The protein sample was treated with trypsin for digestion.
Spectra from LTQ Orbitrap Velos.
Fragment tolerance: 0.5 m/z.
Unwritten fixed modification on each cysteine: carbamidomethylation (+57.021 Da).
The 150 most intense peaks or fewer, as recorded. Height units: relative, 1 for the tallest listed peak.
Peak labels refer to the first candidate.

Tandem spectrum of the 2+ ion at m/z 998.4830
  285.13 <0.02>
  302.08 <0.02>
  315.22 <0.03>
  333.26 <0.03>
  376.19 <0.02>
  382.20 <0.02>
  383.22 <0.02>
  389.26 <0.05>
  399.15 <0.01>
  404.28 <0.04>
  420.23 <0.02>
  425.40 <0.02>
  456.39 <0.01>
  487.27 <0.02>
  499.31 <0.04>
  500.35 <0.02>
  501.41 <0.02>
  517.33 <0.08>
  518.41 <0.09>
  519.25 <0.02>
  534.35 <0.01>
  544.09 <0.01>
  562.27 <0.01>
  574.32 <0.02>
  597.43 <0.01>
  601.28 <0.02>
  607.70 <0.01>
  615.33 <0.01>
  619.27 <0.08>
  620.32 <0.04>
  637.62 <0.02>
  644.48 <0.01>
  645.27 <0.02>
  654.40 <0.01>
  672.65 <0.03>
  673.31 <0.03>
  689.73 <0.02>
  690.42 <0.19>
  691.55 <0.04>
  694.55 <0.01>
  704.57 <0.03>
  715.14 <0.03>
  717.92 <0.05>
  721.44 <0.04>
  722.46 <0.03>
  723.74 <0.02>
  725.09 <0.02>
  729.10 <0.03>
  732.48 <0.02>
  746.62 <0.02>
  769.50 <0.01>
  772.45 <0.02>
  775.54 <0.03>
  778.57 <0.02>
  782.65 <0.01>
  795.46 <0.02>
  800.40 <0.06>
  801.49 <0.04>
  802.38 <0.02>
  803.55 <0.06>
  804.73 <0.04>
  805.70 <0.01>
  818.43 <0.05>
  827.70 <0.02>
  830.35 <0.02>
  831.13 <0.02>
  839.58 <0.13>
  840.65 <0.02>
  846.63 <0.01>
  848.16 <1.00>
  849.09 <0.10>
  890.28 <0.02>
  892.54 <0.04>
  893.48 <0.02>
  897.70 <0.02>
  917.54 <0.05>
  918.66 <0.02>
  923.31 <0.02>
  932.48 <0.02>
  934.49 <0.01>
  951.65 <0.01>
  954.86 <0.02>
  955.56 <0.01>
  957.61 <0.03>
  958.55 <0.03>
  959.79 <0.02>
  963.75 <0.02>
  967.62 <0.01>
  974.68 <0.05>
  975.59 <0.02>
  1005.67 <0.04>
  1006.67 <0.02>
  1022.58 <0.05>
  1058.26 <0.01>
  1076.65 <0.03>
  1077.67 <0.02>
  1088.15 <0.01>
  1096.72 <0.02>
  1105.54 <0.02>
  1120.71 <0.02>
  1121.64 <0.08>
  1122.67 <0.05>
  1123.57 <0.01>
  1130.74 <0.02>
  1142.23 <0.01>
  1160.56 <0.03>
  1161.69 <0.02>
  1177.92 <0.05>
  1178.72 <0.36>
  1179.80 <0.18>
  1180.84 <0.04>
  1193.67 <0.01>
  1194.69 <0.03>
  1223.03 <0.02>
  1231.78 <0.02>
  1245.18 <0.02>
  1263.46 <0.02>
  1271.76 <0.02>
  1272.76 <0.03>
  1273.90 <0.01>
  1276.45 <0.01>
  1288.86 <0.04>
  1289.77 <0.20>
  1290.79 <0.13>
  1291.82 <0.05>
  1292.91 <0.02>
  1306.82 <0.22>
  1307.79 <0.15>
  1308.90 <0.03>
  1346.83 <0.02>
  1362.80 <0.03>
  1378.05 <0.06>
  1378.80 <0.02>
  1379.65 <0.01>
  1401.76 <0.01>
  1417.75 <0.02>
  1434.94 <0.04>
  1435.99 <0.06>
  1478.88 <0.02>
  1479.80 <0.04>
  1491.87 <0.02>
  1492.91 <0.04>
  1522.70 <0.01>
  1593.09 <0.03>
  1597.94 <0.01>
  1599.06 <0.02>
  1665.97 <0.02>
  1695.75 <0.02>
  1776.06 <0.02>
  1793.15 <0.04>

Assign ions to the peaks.
315.22 is y3-H2O | 333.26 is y3 | 404.28 is y4 | 501.41 is y5-NH3 | 518.41 is y5 | 519.25 is y5 M+1 | 690.42 is y7 or b5 | 800.40 is b6-H2O | 803.55 is y8 | 804.73 is y8 M+1 | 818.43 is b6 | 848.16 is y16²⁺ | 917.54 is y9 | 918.66 is y9 M+1 | 957.61 is y10-NH3 | 974.68 is y10 | 975.59 is y10 M+1 | 1005.67 is b8-NH3 | 1006.67 is b8-NH3 M+1 | 1022.58 is b8 | 1121.64 is y11 | 1122.67 is y11 M+1 | 1178.72 is y12 | 1179.80 is y12 M+1 | 1289.77 is y13-NH3 or b11-NH3 | 1306.82 is y13 or b11 | 1434.94 is y14 | 1478.88 is b13

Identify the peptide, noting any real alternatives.
WDPYKQGFGNIATNAEGK 0.99

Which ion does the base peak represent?
Ion y16²⁺ is the peak at m/z 848.16: the last 16 residues (PYKQGFGNIATNAEGK), charge 2+.

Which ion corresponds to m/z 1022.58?
Identity of m/z 1022.58: b8 - the first 8 residues (WDPYKQGF), charge 1+.